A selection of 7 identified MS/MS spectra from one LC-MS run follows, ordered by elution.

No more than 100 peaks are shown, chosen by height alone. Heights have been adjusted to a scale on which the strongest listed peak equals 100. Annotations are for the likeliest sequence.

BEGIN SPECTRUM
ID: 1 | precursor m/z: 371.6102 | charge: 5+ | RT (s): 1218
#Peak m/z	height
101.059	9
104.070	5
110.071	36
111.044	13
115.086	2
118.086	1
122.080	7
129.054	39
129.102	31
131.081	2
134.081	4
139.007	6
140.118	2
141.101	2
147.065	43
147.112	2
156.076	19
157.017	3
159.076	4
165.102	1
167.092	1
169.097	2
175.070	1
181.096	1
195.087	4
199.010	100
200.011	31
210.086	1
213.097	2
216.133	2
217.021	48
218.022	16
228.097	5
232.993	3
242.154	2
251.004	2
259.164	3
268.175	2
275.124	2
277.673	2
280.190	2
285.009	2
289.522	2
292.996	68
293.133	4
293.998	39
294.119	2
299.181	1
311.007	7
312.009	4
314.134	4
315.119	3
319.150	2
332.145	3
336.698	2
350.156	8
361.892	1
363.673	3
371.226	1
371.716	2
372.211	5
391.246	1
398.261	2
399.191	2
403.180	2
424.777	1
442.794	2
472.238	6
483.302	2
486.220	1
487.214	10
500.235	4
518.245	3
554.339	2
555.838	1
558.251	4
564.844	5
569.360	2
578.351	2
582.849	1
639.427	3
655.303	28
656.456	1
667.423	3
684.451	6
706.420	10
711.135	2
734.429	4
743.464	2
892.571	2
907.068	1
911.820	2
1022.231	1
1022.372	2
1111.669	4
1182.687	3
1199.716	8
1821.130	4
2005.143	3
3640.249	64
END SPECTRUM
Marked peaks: 156.076 -> y1; 293.133 -> y2; 350.156 -> y3; 487.214 -> y4; 558.251 -> y5; 655.303 -> y6; 363.673 -> y7++; 399.191 -> y8++; 486.220 -> y10++; 684.451 -> b6; 564.844 -> b11++; 1199.716 -> b12; 275.124 -> y2-H2O; 332.145 -> y3-H2O; 268.175 -> b2-NH3; 483.302 -> b4-NH3; 242.154 -> b4-NH3++; 554.339 -> b5-NH3; 277.673 -> b5-NH3++; 667.423 -> b6-NH3; 398.261 -> b7-NH3++; 555.838 -> b11-H2O++; 1182.687 -> b12-NH3; 656.456 -> a6; 403.180 -> int AHGH; 500.235 -> int PAHGH; 110.071 -> immonium H
Candidates, best first: {"KRSKALKASSAAPAHGHH": 0.99}
Molecular formula: C79H132N30O22 | Protein: ATP synthase F(0) complex subunit j, mitochondrial (ATP5MJ, P14790) | Species: Bos taurus

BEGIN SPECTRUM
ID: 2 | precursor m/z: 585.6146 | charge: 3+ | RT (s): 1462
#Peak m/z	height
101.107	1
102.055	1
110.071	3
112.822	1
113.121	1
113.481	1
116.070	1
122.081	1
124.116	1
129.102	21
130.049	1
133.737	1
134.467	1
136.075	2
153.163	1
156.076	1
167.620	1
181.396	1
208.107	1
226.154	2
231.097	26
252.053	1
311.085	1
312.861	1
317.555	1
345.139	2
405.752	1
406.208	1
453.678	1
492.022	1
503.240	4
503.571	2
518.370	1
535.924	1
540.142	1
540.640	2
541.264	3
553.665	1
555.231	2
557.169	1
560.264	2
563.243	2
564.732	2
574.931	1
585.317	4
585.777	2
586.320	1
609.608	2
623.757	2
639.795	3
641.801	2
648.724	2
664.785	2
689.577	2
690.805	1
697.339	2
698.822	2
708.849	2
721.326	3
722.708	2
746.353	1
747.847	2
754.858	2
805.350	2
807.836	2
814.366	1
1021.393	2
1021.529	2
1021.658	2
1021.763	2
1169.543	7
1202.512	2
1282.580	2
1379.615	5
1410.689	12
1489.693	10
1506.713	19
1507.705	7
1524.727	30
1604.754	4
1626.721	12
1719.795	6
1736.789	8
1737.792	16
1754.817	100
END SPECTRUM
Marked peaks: 231.097 -> y2; 345.139 -> y3; 639.795 -> y10++; 721.326 -> y11++; 1626.721 -> y13; 560.264 -> b9++; 1282.580 -> b10; 641.801 -> b10++; 1410.689 -> b11; 1524.727 -> b12; 805.350 -> y13-NH3++; 697.339 -> b11-NH3++; 1506.713 -> b12-H2O; 1604.754 -> b13-NH3; 101.107 -> a1; 1754.817 -> precursor; 406.208 -> int YKN; 110.071 -> immonium H; 136.075 -> immonium Y; 1507.705 -> b12-H2O 13C
Candidates, best first: {"KGQYFHSRDYKNPD": 0.99}
Molecular formula: C78H111N23O24 | Protein: Flavin-containing monooxygenase 5 (FMO5, A6QLN7) | Species: Bos taurus

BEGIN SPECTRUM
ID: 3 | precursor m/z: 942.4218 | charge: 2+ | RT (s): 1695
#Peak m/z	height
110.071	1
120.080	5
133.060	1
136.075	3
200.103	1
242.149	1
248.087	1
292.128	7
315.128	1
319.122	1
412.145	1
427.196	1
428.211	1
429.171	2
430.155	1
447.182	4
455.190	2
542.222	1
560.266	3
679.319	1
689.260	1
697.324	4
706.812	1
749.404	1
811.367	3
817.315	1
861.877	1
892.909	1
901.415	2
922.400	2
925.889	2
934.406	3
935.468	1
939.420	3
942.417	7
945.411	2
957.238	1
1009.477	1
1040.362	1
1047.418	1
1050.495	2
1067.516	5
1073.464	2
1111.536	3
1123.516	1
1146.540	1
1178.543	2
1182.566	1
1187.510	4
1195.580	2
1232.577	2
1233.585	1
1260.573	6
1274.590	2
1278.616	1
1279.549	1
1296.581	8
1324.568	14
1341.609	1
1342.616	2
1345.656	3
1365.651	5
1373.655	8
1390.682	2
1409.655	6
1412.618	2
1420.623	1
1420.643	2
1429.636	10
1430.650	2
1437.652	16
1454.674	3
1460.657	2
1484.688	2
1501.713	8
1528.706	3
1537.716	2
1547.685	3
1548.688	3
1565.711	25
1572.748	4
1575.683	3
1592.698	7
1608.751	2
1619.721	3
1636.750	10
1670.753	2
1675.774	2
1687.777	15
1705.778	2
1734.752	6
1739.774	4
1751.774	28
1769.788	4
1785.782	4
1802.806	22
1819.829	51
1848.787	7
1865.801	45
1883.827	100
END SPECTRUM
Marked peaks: 133.060 -> y1; 248.087 -> y2; 319.122 -> y3; 447.182 -> y4; 560.266 -> y5; 697.324 -> y6; 811.367 -> y7; 939.420 -> y8; 1067.516 -> y9; 1195.580 -> y10; 1342.616 -> y11; 1429.636 -> y12; 1592.698 -> y13; 1739.774 -> y14; 292.128 -> b3; 455.190 -> b4; 542.222 -> b5; 689.260 -> b6; 817.315 -> b7; 945.411 -> b8; 1073.464 -> b9; 1187.510 -> b10; 1324.568 -> b11; 1437.652 -> b12; 1565.711 -> b13; 1636.750 -> b14; 1751.774 -> b15; 429.171 -> y4-H2O; 430.155 -> y4-NH3; 679.319 -> y6-H2O; 922.400 -> y8-NH3; 1050.495 -> y9-NH3; 1178.543 -> y10-NH3; 1278.616 -> y11-CH4SO; 1365.651 -> y12-CH4SO; 1412.618 -> y12-NH3; 706.812 -> y12-NH3++; 1528.706 -> y13-CH4SO; 1575.683 -> y13-NH3; 1675.774 -> y14-CH4SO; 861.877 -> y14-NH3++; 1009.477 -> b9-CH4SO; 1123.516 -> b10-CH4SO; 1260.573 -> b11-CH4SO; 1373.655 -> b12-CH4SO; 1420.623 -> b12-NH3; 1501.713 -> b13-CH4SO; 1548.688 -> b13-NH3; 1572.748 -> b14-CH4SO; 1619.721 -> b14-NH3; 1687.777 -> b15-CH4SO; 1734.752 -> b15-NH3; 427.196 -> a4; 1296.581 -> a11; 1409.655 -> a12; 1537.716 -> a13; 1608.751 -> a14; 942.417 -> precursor++; 1883.827 -> precursor; 315.128 -> int QAD; 428.211 -> int LQAD; 110.071 -> immonium H; 120.080 -> immonium F; 136.075 -> immonium Y; 1430.650 -> y12 13C
Candidates, best first: {"SGFYSM(+15.99)QKQNHLQADN": 0.99}
Molecular formula: C79H118N24O28S | Protein: Cysteine-rich motor neuron 1 protein (CRIM1, A0A3Q1NA87) | Species: Bos taurus

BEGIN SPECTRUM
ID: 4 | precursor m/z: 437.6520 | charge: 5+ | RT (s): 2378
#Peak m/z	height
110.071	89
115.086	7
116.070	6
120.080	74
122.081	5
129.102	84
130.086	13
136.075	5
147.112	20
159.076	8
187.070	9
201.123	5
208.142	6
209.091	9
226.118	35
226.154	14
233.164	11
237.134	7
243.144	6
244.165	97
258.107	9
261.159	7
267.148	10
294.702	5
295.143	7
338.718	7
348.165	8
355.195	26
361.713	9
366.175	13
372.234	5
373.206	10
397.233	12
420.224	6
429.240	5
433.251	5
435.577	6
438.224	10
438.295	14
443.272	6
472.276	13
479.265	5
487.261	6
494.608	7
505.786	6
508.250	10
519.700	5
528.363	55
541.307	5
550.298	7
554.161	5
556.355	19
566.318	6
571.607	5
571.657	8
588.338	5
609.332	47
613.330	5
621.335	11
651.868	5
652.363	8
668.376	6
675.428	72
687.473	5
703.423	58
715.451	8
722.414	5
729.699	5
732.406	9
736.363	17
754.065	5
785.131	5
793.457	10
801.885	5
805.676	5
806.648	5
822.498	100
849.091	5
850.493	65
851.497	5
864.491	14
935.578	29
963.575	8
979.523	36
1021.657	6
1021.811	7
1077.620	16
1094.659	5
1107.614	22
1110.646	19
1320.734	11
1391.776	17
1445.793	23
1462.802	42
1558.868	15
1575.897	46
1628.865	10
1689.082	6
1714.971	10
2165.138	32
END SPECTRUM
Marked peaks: 147.112 -> y1; 244.165 -> y2; 373.206 -> y3; 472.276 -> y4; 609.332 -> y5; 722.414 -> y6; 361.713 -> y6++; 793.457 -> y7; 397.233 -> y7++; 864.491 -> y8; 979.523 -> y9; 1107.614 -> y10; 494.608 -> y13+++; 1628.865 -> y14; 372.234 -> b3; 443.272 -> b4; 556.355 -> b5; 703.423 -> b6; 850.493 -> b7; 963.575 -> b8; 1077.620 -> b9; 1320.734 -> b11; 1391.776 -> b12; 1462.802 -> b13; 1575.897 -> b14; 571.657 -> b15+++; 129.102 -> y1-H2O; 130.086 -> y1-NH3; 226.154 -> y2-H2O; 355.195 -> y3-H2O; 732.406 -> y13-H2O++; 651.868 -> b11-H2O++; 652.363 -> b11-NH3++; 1445.793 -> b13-NH3; 1558.868 -> b14-NH3; 528.363 -> a5; 675.428 -> a6; 822.498 -> a7; 935.578 -> a8; 159.076 -> int DA-CO; 187.070 -> int DA; 233.164 -> int LF-CO; 237.134 -> int HV; 243.144 -> int NK; 258.107 -> int DAA; 261.159 -> int LF; 267.148 -> int FF-CO; 295.143 -> int FF; 348.165 -> int HVE-H2O; 366.175 -> int HVE; 479.265 -> int ALFF; 110.071 -> immonium H; 120.080 -> immonium F; 851.497 -> b7 13C
Candidates, best first: {"SKRALFFLNKDAALHVEPK": 0.99}
Molecular formula: C101H162N28O26 | Protein: Vascular endothelial growth factor receptor 1 (FLT1, A0AAA9SN20) | Species: Bos taurus

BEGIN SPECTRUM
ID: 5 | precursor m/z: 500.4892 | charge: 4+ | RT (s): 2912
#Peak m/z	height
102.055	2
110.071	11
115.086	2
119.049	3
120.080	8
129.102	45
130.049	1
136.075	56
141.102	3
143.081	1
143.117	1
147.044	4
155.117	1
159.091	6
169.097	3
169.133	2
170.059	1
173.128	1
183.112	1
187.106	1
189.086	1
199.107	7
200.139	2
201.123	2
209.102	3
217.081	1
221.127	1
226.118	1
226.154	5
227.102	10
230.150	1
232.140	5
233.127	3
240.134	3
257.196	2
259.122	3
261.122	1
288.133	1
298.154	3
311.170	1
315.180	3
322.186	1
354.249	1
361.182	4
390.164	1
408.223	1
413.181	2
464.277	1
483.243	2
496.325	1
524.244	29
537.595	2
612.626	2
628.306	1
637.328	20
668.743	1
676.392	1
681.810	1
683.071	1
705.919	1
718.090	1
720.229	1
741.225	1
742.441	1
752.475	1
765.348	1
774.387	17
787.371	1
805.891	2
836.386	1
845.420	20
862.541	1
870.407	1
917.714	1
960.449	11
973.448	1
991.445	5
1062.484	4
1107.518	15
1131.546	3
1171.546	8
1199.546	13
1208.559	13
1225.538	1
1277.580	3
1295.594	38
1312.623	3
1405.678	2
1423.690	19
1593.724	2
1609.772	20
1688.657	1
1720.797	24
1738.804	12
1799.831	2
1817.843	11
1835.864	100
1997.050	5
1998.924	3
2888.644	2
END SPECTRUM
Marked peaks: 232.140 -> y2; 361.182 -> y3; 524.244 -> y4; 637.328 -> y5; 774.387 -> y6; 845.420 -> y7; 960.449 -> y8; 1107.518 -> y9; 1208.559 -> y10; 1295.594 -> y11; 1423.690 -> y12; 1609.772 -> y13; 1738.804 -> y14; 1835.864 -> y15; 612.626 -> y15+++; 261.122 -> b2; 390.164 -> b3; 1225.538 -> b10; 681.810 -> b11++; 1277.580 -> y11-H2O; 1405.678 -> y12-H2O; 1720.797 -> y14-H2O; 1817.843 -> y15-H2O; 233.127 -> a2; 1998.924 -> precursor; 189.086 -> int ST; 199.107 -> int PE-CO; 209.102 -> int AH; 227.102 -> int PE; 315.180 -> int WK; 322.186 -> int AHI; 413.181 -> int PEW; 628.306 -> int PEWKS; 102.055 -> immonium E; 110.071 -> immonium H; 120.080 -> immonium F; 136.075 -> immonium Y; 159.091 -> immonium W
Candidates, best first: {"YPEWKSTFDAHIYEGR": 0.99}
Molecular formula: C93H127N23O27 | Protein: Protein kinase C delta type (PRKCD, A0A3Q1MRR6) | Species: Bos taurus

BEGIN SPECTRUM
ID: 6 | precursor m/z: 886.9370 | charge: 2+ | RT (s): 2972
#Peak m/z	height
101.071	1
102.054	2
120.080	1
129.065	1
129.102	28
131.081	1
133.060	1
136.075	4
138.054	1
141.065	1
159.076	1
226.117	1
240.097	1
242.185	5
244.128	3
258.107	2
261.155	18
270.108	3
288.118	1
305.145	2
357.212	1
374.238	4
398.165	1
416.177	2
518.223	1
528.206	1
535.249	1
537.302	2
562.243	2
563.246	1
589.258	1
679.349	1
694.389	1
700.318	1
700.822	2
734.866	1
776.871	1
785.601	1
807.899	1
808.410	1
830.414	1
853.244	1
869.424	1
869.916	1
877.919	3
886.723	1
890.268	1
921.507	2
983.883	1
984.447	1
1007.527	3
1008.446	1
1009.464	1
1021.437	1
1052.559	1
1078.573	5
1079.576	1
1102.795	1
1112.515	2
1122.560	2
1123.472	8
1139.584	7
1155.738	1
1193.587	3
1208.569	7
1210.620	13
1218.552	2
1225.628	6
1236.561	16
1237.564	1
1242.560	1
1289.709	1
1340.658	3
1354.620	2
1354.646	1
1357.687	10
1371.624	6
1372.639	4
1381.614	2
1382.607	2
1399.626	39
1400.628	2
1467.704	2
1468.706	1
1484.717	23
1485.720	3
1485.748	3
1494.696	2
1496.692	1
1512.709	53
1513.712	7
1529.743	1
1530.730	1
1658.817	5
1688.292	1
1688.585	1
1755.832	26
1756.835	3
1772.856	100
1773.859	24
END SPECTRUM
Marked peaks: 133.060 -> y1; 261.155 -> y2; 374.238 -> y3; 537.302 -> y4; 921.507 -> y7; 1052.559 -> y8; 1139.584 -> y9; 1210.620 -> y10; 1357.687 -> y11; 679.349 -> y11++; 1485.748 -> y12; 807.899 -> y13++; 159.076 -> b2; 288.118 -> b3; 416.177 -> b4; 1008.446 -> b9; 1123.472 -> b10; 562.243 -> b10++; 1236.561 -> b11; 1399.626 -> b12; 700.318 -> b12++; 1512.709 -> b13; 244.128 -> y2-NH3; 357.212 -> y3-NH3; 1122.560 -> y9-NH3; 1193.587 -> y10-NH3; 1340.658 -> y11-NH3; 734.866 -> y12-NH3++; 141.065 -> b2-H2O; 270.108 -> b3-H2O; 398.165 -> b4-H2O; 1218.552 -> b11-H2O; 1381.614 -> b12-H2O; 1382.607 -> b12-NH3; 1494.696 -> b13-H2O; 131.081 -> a2; 1208.569 -> a11; 1371.624 -> a12; 1484.717 -> a13; 877.919 -> precursor-H2O++; 1772.856 -> precursor; 240.097 -> int EQ-H2O; 242.185 -> int IK; 258.107 -> int EQ; 101.071 -> immonium Q; 102.054 -> immonium E; 120.080 -> immonium F; 136.075 -> immonium Y; 1237.564 -> b11 13C; 1372.639 -> a12 13C; 1400.628 -> b12 13C; 1485.720 -> a13 13C; 1513.712 -> b13 13C; 1773.859 -> precursor 13C
Candidates, best first: {"GTEQFASMRDLYIKN": 0.99}
Molecular formula: C77H121N21O25S

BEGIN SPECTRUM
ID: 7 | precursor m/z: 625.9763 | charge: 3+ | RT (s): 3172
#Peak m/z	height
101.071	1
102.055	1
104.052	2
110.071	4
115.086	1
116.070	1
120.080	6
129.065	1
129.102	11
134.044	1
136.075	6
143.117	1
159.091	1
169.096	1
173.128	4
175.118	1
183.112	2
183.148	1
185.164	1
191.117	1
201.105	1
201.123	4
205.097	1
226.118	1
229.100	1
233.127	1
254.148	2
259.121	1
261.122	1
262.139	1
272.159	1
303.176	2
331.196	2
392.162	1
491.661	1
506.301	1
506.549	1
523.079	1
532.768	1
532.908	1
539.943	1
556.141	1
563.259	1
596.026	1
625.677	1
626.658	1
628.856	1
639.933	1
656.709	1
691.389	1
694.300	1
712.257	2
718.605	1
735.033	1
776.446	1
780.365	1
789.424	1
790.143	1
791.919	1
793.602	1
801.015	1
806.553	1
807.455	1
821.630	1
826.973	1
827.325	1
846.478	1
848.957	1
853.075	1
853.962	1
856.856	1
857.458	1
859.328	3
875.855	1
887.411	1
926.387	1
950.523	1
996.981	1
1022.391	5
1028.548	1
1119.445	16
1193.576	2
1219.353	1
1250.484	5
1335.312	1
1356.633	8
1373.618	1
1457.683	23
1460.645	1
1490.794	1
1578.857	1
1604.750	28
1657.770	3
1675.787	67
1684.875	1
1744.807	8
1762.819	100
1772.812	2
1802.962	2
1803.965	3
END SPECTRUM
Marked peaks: 175.118 -> y1; 303.176 -> y2; 563.259 -> y4; 694.300 -> y5; 532.768 -> y8++; 1193.576 -> y9; 1356.633 -> y10; 1457.683 -> y11; 1604.750 -> y12; 1675.787 -> y13; 1762.819 -> y14; 201.123 -> b2; 272.159 -> b3; 1657.770 -> y13-H2O; 1744.807 -> y14-H2O; 183.112 -> b2-H2O; 254.148 -> b3-H2O; 173.128 -> a2; 101.071 -> immonium Q; 102.055 -> immonium E; 104.052 -> immonium M; 120.080 -> immonium F; 136.075 -> immonium Y
Candidates, best first: {"ISAFTYERTLMMEQR": 0.99}
Molecular formula: C81H130N22O25S2 | Protein: Solute carrier family 12 member 7 (SLC12A7, A0AAA9SNA1) | Species: Bos taurus

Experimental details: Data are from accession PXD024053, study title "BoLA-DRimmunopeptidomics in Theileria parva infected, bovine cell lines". Derived from Bos taurus. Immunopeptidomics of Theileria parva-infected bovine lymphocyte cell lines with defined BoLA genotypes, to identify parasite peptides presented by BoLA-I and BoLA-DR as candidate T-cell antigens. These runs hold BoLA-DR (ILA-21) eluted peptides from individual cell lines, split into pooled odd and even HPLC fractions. Cell lysis, BoLA-I depletion then BoLA-DR immunoaffinity capture (ILA-21), acid elution, RP-HPLC fractionation with odd/even pooling; nanoLC-MS/MS on PepMap C18, HCD top20 on Orbitrap Fusion Lumos or Q Exactive HF-X. Was there a digestion step? No, the peptides were measured without protease treatment.